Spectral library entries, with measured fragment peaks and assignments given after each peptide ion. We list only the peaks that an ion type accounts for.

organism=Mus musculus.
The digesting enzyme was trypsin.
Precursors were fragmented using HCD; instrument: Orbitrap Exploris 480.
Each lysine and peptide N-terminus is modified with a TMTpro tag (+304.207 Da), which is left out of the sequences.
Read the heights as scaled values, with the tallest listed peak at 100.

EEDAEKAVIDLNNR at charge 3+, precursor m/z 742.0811
158.094 | 4.3 = y1-NH3 / 175.120 | 17.2 = y1 / 272.138 | 8.1 = y2-NH3 / 289.164 | 4.1 = y2 / 305.216 | 7.3 = tag ion / 343.163 | 2.2 = DLN internal / 386.181 | 5.2 = y3-NH3 / 403.208 | 5.3 = y3 / 406.266 | 3.1 = a1 / 434.260 | 8.8 = b1
499.267 | 5.3 = y4-NH3 / 516.293 | 100.0 = y4 / 563.304 | 6.6 = b2 / 614.294 | 2.6 = y5-NH3 / 631.321 | 15.7 = y5 / 655.864 | 8.7 = b6++ / 673.909 | 4.6 = y9++ / 678.332 | 26.1 = b3 / 691.383 | 15.0 = b7++ / 736.408 | 3.4 = p-NH3+++
744.405 | 12.0 = y6 / 749.369 | 5.8 = b4 / 773.953 | 13.2 = y11++ / 797.459 | 2.6 = b9++ / 831.470 | 2.2 = y12++ / 843.475 | 8.8 = y7 / 850.417 | 3.1 = a5 / 854.973 | 15.6 = b10++ / 878.413 | 10.9 = b5 / 895.989 | 4.0 = y13++
914.512 | 15.0 = y8 / 1346.817 | 2.7 = y9
ID confidence: very high